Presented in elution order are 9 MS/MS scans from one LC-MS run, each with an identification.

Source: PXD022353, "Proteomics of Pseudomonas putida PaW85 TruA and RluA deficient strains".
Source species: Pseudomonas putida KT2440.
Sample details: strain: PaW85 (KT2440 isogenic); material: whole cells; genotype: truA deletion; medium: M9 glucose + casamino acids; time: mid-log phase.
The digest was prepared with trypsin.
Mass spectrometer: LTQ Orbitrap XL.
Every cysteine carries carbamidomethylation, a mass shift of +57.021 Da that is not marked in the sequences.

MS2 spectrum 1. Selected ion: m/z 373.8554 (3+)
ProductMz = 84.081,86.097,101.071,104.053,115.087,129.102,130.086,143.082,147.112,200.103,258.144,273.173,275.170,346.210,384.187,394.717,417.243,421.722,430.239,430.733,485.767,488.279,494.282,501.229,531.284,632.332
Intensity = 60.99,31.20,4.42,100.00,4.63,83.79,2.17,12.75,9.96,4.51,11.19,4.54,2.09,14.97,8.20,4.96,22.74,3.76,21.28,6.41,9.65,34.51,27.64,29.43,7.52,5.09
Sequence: KADDAMAAAQK, very high
Chemical formula: C45H78N14O17S | Monoisotopic mass: 1118.5390 Da | Error: +4.8 ppm | Matched intensity: 75% | Bonds covered: 6 of 10 | Protein's organism: Pseudomonas putida
Ions assigned: 104.053: imm(M), 129.102: y1-H2O, 84.081: imm(K-NH3), 488.279: y5, 501.229: b5, 417.243: y4, 346.210: y3, 143.082: AA internal, 258.144: y2-NH3, 147.112: y1, 115.087: AA-CO internal, 200.103: AQ internal, 101.071: imm(Q), 130.086: y1-NH3, 275.170: y2

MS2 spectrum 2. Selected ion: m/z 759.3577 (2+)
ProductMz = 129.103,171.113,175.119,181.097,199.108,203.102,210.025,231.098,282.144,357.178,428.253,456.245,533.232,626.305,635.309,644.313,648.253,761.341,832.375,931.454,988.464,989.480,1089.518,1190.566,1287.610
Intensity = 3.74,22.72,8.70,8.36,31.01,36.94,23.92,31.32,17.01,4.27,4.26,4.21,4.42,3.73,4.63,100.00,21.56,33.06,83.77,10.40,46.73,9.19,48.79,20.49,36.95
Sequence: TEPTTGVALDDNER, very high
Chemical formula: C61H100N18O27 | Monoisotopic mass: 1516.7005 Da | Error: +0.2 ppm | Matched intensity: 90% | Bonds covered: 10 of 13 | Protein's organism: Pseudomonas putida
Ions assigned: 644.313: y12^2+, 832.375: y7, 1089.518: y10, 988.464: y9, 1287.610: y12, 203.102: a2, 761.341: y6, 231.098: b2, 199.108: PT internal, 171.113: VA internal, 648.253: y5, 1190.566: y11, 931.454: y8, 175.119: y1, 181.097: PT-H2O internal, 635.309: y12-H2O^2+, 533.232: y4, 357.178: PTTG internal, 456.245: PTTGV internal

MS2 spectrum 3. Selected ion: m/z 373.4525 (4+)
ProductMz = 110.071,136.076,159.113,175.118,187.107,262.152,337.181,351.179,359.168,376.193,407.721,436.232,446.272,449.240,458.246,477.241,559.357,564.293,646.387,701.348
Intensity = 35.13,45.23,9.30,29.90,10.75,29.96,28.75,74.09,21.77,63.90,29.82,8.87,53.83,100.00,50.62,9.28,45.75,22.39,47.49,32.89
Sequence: RPFYHLTVTNSR, very high
Chemical formula: C67H103N21O18 | Monoisotopic mass: 1489.7790 Da | Error: +1.3 ppm | Matched intensity: 73% | Bonds covered: 8 of 11 | Protein's organism: Pseudomonas putida
Ions assigned: 449.240: b7-H2O^2+, 351.179: b5^2+, 376.193: y3, 458.246: b7^2+, 136.076: imm(Y), 110.071: imm(H), 701.348: b5, 262.152: y2, 175.118: y1, 407.721: b6^2+, 564.293: b4, 359.168: y3-NH3, 477.241: y4

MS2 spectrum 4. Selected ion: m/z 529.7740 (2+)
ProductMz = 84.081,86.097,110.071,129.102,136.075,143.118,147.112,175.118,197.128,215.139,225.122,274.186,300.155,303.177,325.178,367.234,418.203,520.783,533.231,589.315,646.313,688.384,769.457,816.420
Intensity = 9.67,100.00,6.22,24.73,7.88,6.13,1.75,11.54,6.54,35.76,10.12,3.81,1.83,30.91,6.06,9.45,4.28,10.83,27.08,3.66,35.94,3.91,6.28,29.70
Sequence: ELGLIDDQR, high
Chemical formula: C44H75N13O17 | Monoisotopic mass: 1057.5404 Da | Error: -6.6 ppm | Matched intensity: 73% | Bonds covered: 7 of 8 | Protein's organism: Pseudomonas putida
Ions assigned: 86.097: imm(L/I), 646.313: y5, 215.139: a2, 303.177: y2, 816.420: y7, 533.231: y4, 175.118: y1, 225.122: b2-H2O, 418.203: y3, 300.155: b3

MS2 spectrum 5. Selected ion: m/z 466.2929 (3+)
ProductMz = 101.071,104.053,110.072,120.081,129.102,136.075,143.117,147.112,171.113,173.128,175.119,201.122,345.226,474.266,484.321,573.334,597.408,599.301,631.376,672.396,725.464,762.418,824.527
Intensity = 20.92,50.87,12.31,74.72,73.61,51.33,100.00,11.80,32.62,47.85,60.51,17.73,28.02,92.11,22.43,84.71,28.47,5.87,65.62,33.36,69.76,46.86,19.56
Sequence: IRLTLQVVEAVR, very high
Chemical formula: C62H113N19O17 | Monoisotopic mass: 1395.8562 Da | Error: +0.5 ppm | Matched intensity: 56% | Bonds covered: 7 of 11 | Protein's organism: Pseudomonas putida
Ions assigned: 143.117: AV-CO internal, 474.266: y4, 573.334: y5, 725.464: b6, 175.119: y1, 672.396: y6, 171.113: AV internal, 597.408: b5, 345.226: y3, 484.321: b4, 101.071: imm(Q), 824.527: b7

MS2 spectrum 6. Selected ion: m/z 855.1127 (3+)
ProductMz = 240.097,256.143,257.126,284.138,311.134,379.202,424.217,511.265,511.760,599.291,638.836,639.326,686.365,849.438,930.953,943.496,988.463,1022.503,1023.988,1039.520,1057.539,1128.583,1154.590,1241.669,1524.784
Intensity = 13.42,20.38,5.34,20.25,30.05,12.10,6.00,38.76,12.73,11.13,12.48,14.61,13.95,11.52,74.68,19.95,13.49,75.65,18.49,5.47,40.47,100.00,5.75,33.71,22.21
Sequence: QQAIYAHLNPWIANGSIHAVTMK, high
Chemical formula: C116H179N33O31S | Monoisotopic mass: 2562.3165 Da | Error: -0.1 ppm | Matched intensity: 78% | Bonds covered: 8 of 22 | Protein's organism: Pseudomonas putida
Ions assigned: 1128.583: y11, 1022.503: b9-NH3, 1057.539: y10, 511.265: b9-H2O^2+, 1241.669: y12, 311.134: b3-NH3, 1524.784: y14, 256.143: PW-CO internal, 284.138: PW internal, 943.496: y9, 639.326: PWIANG internal, 686.365: y6, 240.097: b2-NH3, 511.760: b9-NH3^2+, 379.202: y3, 849.438: precursor-NH3^3+, 424.217: b4-NH3, 1039.520: b9, 257.126: b2

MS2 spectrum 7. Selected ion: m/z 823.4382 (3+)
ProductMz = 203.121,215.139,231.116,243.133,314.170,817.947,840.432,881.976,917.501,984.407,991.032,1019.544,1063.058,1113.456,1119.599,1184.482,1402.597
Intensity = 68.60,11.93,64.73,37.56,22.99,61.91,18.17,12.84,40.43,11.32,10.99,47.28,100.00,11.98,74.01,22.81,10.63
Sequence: VMLSGFAQPISLRLDHLNETAR, high
Chemical formula: C108H178N32O32S | Monoisotopic mass: 2467.3006 Da | Error: -3.2 ppm | Matched intensity: 79% | Bonds covered: 8 of 21 | Protein's organism: Pseudomonas putida
Ions assigned: 1063.058: y19^2+, 1119.599: y20^2+, 203.121: a2, 231.116: b2, 817.947: y14^2+, 1019.544: y18^2+, 917.501: y16^2+, 840.432: y7, 881.976: y15^2+, 991.032: y17^2+

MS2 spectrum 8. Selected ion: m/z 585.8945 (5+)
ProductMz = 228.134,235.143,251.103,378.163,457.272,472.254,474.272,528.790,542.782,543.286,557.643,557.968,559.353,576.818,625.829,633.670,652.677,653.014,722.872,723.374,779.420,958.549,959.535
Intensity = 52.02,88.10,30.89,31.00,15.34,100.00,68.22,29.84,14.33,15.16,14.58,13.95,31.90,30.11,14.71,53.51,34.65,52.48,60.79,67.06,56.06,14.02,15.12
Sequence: YVDYVGSWGPMILGHGHPDVLDSVRR, high
Chemical formula: C132H197N37O37S | Monoisotopic mass: 2924.4392 Da | Error: -1.0 ppm | Matched intensity: 57% | Bonds covered: 9 of 25 | Protein's organism: Pseudomonas putida
Ions assigned: 235.143: a2, 723.374: y13^2+ isotope, 722.872: y13^2+, 779.420: y14^2+, 633.670: y17^3+, 653.014: y18^3+ isotope, 652.677: y18^3+, 378.163: b3, 528.790: y9^2+, 959.535: y8, 625.829: y11^2+, 557.643: y15^3+

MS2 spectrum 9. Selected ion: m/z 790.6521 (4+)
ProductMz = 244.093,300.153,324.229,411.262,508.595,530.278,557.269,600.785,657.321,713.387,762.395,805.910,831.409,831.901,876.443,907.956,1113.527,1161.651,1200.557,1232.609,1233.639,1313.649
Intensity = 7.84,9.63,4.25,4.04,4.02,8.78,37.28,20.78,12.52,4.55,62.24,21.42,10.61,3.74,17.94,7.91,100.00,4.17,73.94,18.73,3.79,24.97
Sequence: ALDATQLYLNEIGFSPLLSPEEEVHFAR, high
Chemical formula: C144H219N35O45 | Monoisotopic mass: 3158.5924 Da | Error: -4.2 ppm | Matched intensity: 95% | Bonds covered: 11 of 27 | Protein's organism: Pseudomonas putida
Ions assigned: 1113.527: y9, 1200.557: y10, 762.395: y13^2+, 557.269: y9^2+, 1313.649: y11, 805.910: y14^2+, 600.785: y10^2+, 1232.609: b11, 876.443: b8, 657.321: y11^2+, 300.153: b3, 530.278: y4, 907.956: y16^2+, 244.093: NE internal, 713.387: b7, 324.229: PLL internal, 411.262: SPLL internal, 508.595: y13^3+